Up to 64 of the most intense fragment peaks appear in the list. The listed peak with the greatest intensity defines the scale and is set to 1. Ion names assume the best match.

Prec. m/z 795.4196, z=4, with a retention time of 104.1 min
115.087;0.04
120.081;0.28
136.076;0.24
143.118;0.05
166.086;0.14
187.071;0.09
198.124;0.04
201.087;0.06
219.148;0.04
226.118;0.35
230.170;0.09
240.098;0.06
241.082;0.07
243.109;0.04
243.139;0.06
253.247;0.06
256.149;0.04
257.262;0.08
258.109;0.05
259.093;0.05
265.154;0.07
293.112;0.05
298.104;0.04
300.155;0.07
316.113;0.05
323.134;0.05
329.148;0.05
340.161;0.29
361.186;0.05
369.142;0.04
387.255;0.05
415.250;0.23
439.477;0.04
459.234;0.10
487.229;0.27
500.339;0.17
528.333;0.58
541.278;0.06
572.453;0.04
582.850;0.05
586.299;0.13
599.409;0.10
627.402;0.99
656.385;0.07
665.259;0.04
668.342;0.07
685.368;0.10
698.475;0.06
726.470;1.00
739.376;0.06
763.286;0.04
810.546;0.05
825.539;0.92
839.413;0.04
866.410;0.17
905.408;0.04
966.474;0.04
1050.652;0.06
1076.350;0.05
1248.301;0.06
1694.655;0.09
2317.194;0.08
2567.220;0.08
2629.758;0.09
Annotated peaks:
m/z 166.09: y1 +F
m/z 265.15: y2 +V
m/z 415.25: b2 +(tmt)-GQ
m/z 528.33: b3 +L
m/z 627.40: b4 +V
m/z 726.47: b5 +V
m/z 825.54: b6 +V
m/z 1050.65: b8 +PQ
m/z 387.26: a2
m/z 500.34: a3
m/z 599.41: a4
m/z 698.48: a5
m/z 187.07: int GE
m/z 198.12: int PQ-CO
m/z 201.09: int AE
m/z 226.12: int PQ
m/z 240.10: int EQ-H2O
m/z 241.08: int EE-H2O
m/z 243.11: int QN
m/z 258.11: int EQ
m/z 259.09: int EE
m/z 293.11: int EY
m/z 298.10: int GEE-H2O
m/z 300.16: int VAE
m/z 316.11: int GEE
m/z 329.15: int AEQ
m/z 340.16: int PQN
m/z 361.19: int NFV
m/z 487.23: int PQNF
m/z 586.30: int PQNFV
m/z 685.37: int PQNFVV
m/z 120.08: F immonium
m/z 136.08: Y immonium
m/z 230.17: intact tag
Candidate: (tmt)-GQLVVVPQNFVVAEQAGEEEGLEYVVF
ID confidence: 90%
Competing matches: nothing close
Mods: a TMT 6/10/11-plex tag on the N-terminus | Molecular formula: C143[13C]4H225N32[15N]O45 | Calculated monoisotopic mass: 3177.6437 Da | Error: +1.8 ppm | Share of listed intensity explained: 79% | Cleavages seen: 8 of 26 | Observed mass: 3177.649 Da | Termini: one end was not made by the enzyme | Residues whose order the peaks leave open: G1-Q2, P7-Q8, N9-V25

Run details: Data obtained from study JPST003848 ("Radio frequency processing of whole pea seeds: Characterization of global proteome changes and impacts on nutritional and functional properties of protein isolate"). The origin of the sample is Lathyrus oleraceus subsp. oleraceus. Sample conditions: material: seed protein isolate. The peptides result from digestion with trypsin. The spectra were recorded on Q Exactive.